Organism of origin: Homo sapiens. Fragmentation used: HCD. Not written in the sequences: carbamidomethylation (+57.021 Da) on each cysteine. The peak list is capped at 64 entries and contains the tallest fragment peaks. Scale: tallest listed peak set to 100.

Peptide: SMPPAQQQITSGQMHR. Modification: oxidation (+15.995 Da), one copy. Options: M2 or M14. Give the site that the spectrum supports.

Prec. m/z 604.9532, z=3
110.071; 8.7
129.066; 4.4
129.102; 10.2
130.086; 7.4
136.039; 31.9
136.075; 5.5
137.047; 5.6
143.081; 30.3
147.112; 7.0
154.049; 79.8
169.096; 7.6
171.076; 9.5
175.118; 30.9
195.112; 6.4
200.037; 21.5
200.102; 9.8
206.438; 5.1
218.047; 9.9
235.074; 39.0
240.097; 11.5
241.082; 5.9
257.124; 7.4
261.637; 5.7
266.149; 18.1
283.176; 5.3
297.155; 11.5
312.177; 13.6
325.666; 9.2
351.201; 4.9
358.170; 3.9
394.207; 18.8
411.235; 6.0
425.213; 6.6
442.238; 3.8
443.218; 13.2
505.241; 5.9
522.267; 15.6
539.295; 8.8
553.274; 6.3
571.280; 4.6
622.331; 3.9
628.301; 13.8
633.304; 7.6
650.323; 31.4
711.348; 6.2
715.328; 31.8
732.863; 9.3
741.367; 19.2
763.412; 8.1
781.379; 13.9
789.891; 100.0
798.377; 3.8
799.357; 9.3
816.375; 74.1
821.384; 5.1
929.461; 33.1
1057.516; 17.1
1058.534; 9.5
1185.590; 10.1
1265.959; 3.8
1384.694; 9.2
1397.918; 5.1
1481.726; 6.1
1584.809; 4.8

The modification is assigned to M2: SM[Oxidation]PPAQQQITSGQMHR. b2 at 235.074, y14^2+ at 789.891 and y7 at 816.375 can be matched with the modification on M2, but not with it on M14.

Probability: 0.99
Fragment matches: 110.071 (H immonium); 169.096 (internal-PA); 171.076 (b2-CH4SO); 175.118 (y1); 195.112 (internal-PP); 200.102 (internal-AQ); 235.074 (b2); 257.124 (internal-QQ); 266.149 (internal-PPA); 297.155 (internal-PAQ); 312.177 (y2); 358.170 (y6^2+); 394.207 (internal-PPAQ); 425.213 (internal-PAQQ); 443.218 (y3); 522.267 (internal-PPAQQ); 553.274 (internal-PAQQQ); 571.280 (y4); 628.301 (y5); 650.323 (internal-PPAQQQ); 715.328 (y6); 732.863 (y13-NH3^2+); 741.367 (y13^2+); 781.379 (y14-NH3^2+); 789.891 (y14^2+); 798.377 (y7-H2O); 799.357 (y7-NH3); 816.375 (y7); 929.461 (y8); 1057.516 (y9); 1185.590 (y10); 1481.726 (y13)